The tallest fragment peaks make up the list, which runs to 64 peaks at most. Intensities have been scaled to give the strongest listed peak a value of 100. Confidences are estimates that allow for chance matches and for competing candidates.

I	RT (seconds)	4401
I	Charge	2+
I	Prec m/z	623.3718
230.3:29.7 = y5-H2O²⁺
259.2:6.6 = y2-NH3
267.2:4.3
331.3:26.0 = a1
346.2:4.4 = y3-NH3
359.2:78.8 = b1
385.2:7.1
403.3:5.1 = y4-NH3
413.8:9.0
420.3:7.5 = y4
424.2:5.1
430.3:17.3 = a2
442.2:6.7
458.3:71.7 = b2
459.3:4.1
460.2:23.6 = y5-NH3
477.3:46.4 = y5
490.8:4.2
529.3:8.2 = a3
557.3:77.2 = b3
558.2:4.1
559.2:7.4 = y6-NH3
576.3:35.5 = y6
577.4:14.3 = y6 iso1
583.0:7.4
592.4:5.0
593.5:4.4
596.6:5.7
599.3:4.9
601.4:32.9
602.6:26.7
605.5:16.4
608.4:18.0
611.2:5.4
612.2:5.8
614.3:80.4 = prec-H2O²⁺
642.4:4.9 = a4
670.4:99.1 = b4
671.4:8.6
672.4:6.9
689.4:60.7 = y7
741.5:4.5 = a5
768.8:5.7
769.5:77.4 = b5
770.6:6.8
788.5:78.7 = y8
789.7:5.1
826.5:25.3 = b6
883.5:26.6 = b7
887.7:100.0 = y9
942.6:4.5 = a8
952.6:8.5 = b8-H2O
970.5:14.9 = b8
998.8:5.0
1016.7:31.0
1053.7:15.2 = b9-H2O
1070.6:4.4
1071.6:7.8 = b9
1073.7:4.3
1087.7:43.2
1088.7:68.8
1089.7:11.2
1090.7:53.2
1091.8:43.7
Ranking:
- [TMT6plex]-EVVLVGGSTR, 99%
PTMs: a TMT 6/10/11-plex tag on the N-terminus | Elemental formula: C51[13C]4H97N14[15N]O17 | Monoisotopic mass: 1244.7291 Da | Precursor mass error: -0.1 ppm | Matched intensity: 69% | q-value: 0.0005 | Neutral mass: 1244.729 Da | Cleavage: one end was not made by the enzyme

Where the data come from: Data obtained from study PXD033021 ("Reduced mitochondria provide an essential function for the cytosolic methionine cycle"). The sample was obtained from Paratrimastix pyriformis. Sample conditions: material: cells; tmt channels: differential centrifugation subcellular fractions (LOPIT). For digestion, trypsin was used. Note that the data were acquired on Orbitrap Fusion with CID fragmentation. Fragment m/z values are accurate only to about 0.5.